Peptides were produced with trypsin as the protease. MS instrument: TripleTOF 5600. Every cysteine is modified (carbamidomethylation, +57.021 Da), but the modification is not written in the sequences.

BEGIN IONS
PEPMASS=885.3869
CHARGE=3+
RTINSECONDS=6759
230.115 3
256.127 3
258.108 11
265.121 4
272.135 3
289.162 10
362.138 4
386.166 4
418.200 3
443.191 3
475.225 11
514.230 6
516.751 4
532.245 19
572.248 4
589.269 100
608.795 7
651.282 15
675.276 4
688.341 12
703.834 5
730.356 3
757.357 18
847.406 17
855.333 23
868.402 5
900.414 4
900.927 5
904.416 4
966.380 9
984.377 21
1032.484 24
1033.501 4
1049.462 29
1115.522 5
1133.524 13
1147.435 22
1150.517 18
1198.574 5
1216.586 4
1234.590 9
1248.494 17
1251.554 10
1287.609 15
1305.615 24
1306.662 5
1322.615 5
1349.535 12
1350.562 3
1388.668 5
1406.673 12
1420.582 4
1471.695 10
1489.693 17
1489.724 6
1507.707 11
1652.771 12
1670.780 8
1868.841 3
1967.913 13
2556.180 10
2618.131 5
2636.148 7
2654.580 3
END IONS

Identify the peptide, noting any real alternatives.
[Acetyl]-SGAQGAHPVGQTTATTYES[Phospho]VGGGENR
How sure: firm
Lower-ranked matches: -

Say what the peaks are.
230.12 -> a3, 258.11 -> b3, 272.14 -> y2-NH3, 289.16 -> y2, 386.17 -> b4, 418.20 -> y3, 443.19 -> b5, 475.23 -> y4, 514.23 -> b6, 516.75 -> b11^2+, 532.25 -> y5, 572.25 -> y6-NH3, 589.27 -> y6, 608.80 -> b13-H2O^2+, 651.28 -> b7, 675.28 -> y12^2+, 688.34 -> y7, 703.83 -> b15^2+, 757.36 -> y8-H3PO4, 847.41 -> b9, 855.33 -> y8, 900.41 -> b18^2+, 904.42 -> b10, 966.38 -> y9-H2O, 984.38 -> y9, 1032.48 -> b11, 1049.46 -> y10-H3PO4, 1115.52 -> b12-H2O, 1133.52 -> b12, 1147.44 -> y10, 1150.52 -> y11-H3PO4, 1216.59 -> b13-H2O, 1234.59 -> b13, 1248.49 -> y11, 1251.55 -> y12-H3PO4, 1287.61 -> b14-H2O, 1305.62 -> b14, 1322.62 -> y13-H3PO4, 1349.54 -> y12, 1388.67 -> b15-H2O, 1406.67 -> b15, 1420.58 -> y13, 1489.69 -> b16-H2O, 1507.71 -> b16, 1652.77 -> b17-H2O, 1670.78 -> b17, 1868.84 -> b19-H3PO4, 1967.91 -> b20-H3PO4

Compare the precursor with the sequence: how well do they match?
The m/z should be 885.3875 in theory, so the error is -0.6 ppm.

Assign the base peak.
m/z 589.269 is labelled y6, which refers to the last 6 residues (GGGENR), charge 1+.